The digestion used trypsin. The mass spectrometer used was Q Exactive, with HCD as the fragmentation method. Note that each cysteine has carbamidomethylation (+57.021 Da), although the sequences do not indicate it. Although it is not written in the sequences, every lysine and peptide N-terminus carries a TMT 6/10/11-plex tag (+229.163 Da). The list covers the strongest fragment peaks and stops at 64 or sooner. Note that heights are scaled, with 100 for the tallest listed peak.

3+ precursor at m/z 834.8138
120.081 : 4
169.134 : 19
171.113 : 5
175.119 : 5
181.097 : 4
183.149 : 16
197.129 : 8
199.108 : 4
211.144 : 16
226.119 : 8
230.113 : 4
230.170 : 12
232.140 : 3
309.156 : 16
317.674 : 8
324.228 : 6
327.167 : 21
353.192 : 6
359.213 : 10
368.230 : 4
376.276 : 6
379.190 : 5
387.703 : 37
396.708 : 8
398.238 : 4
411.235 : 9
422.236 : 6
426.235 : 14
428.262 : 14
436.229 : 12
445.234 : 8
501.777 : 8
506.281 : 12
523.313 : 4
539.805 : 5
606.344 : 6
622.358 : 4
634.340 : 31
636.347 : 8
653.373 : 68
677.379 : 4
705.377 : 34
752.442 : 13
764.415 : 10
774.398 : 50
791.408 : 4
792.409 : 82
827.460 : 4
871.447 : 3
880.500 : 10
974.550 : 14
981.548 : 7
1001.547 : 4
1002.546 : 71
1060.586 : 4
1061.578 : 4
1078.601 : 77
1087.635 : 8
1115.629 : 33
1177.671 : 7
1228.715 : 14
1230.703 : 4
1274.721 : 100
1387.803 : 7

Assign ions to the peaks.
120.08	imm. F
169.13	PV-CO internal
171.11	PT-CO internal
175.12	y1
181.10	PT-H2O internal
183.15	PL-CO internal
197.13	PV internal
199.11	PT internal
211.14	PL internal
226.12	PQ internal
230.11	TQ internal
230.17	cleaved tag
232.14	y2
309.16	PTQ-H2O internal
324.23	PLL internal
327.17	PTQ internal
359.21	b1
411.24	y4-NH3
426.24	VPTQ internal
428.26	y4
506.28	b2
539.81	y10^2
606.34	a3
622.36	PVPTQV internal
634.34	b3
636.35	y6-NH3
653.37	y6
677.38	a4
705.38	b4
752.44	y7
764.42	a5
774.40	b5-H2O
792.41	b5
871.45	b6-H2O
880.50	y8
974.55	a7
981.55	y9
1002.55	b7
1060.59	y10-H2O
1061.58	y10-NH3
1078.60	y10
1087.64	a8
1115.63	b8
1177.67	y11
1228.72	b9
1274.72	y12
1387.80	y13

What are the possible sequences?
EFQASPLLLPVPTQVPQPVGR, 0.99

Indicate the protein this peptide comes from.
Coiled-coil domain-containing protein 22 (CCDC22, O60826), residues 182 to 202.

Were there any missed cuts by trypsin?
No missed sites.